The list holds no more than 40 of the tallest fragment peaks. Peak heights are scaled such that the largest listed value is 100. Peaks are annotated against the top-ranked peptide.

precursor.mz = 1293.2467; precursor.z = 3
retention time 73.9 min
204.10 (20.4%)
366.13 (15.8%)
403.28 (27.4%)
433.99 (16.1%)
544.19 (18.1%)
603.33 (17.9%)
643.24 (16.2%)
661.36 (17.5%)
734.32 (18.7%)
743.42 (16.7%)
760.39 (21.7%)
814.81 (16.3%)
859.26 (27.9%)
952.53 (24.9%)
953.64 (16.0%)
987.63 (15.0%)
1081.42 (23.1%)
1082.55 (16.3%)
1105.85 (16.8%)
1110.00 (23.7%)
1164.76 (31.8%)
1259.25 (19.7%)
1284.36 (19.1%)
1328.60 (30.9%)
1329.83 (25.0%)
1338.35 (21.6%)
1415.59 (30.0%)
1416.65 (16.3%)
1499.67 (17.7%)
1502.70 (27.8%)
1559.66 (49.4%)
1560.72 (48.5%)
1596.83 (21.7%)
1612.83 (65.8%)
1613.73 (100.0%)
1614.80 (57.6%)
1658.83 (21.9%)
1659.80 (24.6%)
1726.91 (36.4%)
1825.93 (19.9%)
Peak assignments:
ion	m/z
y(3) +LDR	403.28
y(5) +TV	603.33
y(8) +TTF	952.53
y(9) +E	1081.42
y(11) +SC(cam)	1328.60
y(12) +S	1415.59
y(13) +S	1502.70
y(14) +G	1559.66
y(15) +V	1658.83
b(13)	1499.67
b(19)^2+	1110.00
b(14)-H2O^2+	814.81
y(8) iso1	953.64
y(9) iso1	1082.55
y(12) iso1	1416.65
y(14) iso1	1560.72
y(15) iso1	1659.80
Top hit: FYSAELHDSGQYTFEISNEVGSSSC(cam)ETTFTVLDR as its M+1 isotope (prob. 90%)
Protein match: Titin (TTN, Q8WZ42); Location: 5003-5036; Species: Homo sapiens; Neutral mass: 3876.718 Da (M+1 peak); Order not shown by the fragments: F1-T13, F14-E19, S24-C25, T27-F29, T30-V31, L32-R34

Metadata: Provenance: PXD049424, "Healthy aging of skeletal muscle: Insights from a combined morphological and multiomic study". Organism of origin: Homo sapiens. Sample conditions: material: skeletal muscle biopsy; clinical group: healthy (no neuromuscular disorder); extract: whole tissue protein lysate, tryptic digest. Peptides were produced with trypsin as the protease. How were the spectra acquired? On Orbitrap Fusion Lumos, using HCD. Low-resolution MS/MS; allow 0.5 m/z on fragment masses.